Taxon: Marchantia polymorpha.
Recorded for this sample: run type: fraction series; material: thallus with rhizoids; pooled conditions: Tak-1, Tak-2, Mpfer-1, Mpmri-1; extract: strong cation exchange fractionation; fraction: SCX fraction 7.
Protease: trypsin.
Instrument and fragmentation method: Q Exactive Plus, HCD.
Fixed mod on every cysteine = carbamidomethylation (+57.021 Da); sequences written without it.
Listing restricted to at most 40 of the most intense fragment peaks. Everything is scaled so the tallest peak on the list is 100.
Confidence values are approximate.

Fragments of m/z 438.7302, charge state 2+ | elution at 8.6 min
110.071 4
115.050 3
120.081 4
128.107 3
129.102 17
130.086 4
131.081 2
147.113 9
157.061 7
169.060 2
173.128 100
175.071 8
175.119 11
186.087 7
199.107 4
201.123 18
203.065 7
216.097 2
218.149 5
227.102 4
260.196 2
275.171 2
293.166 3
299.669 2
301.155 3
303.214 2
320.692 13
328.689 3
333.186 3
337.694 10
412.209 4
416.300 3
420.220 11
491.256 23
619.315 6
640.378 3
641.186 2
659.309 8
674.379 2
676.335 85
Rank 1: SIGQASSAR
Confidence in the match: 99%
Modified residues: none
Elemental formula: C34H61N13O14
Precursor mass error: -0.3 ppm
Intensity explained: 71%
Backbone bonds with an ion: 6 of 8
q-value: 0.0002
Neutral mass: 875.446 Da
Assigned peaks: 157.06 (int SS-H2O), 173.13 (a_2+), 175.07 (int SS), 175.12 (y_1+), 186.09 (int GQ), 201.12 (b_2+), 301.16 (y_6-H2O++), 333.19 (y_3+), 420.22 (y_4+), 491.26 (y_5+), 619.32 (y_6+), 659.31 (y_7-NH3+), 676.34 (y_7+)